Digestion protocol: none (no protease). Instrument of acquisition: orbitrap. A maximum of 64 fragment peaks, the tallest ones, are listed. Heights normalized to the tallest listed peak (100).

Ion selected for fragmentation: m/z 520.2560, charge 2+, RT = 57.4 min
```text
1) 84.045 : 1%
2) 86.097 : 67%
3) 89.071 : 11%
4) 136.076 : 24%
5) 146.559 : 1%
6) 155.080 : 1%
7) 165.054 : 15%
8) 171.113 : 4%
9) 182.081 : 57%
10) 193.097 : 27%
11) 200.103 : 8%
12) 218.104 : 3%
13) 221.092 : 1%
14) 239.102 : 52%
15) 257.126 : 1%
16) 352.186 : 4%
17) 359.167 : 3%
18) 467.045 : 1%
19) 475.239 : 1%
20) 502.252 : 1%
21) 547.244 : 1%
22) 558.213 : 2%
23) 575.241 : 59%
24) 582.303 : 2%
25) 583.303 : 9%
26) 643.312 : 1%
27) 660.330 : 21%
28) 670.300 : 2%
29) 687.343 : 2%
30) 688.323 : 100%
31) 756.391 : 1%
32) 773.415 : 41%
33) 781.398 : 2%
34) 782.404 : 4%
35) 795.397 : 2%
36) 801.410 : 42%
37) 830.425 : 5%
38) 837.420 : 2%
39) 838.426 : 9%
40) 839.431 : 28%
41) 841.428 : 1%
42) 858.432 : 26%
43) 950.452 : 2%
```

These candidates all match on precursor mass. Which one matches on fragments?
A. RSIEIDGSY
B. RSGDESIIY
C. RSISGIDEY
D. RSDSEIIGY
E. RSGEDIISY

Option D. b and y ions matched in the spectrum: 2 for A, 2 for B, 2 for C, 8 for D and 2 for E.

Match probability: 98%
Interpreted peaks: 84.05 -> immonium E-H2O | 86.10 -> immonium L/I | 136.08 -> immonium Y | 171.11 -> int IG | 182.08 -> y1 | 221.09 -> y2-H2O | 239.10 -> y2 | 352.19 -> y3 | 359.17 -> b3 | 547.24 -> a5 | 558.21 -> b5-NH3 | 575.24 -> b5 | 660.33 -> a6 | 688.32 -> b6 | 773.42 -> a7 | 801.41 -> b7 | 858.43 -> b8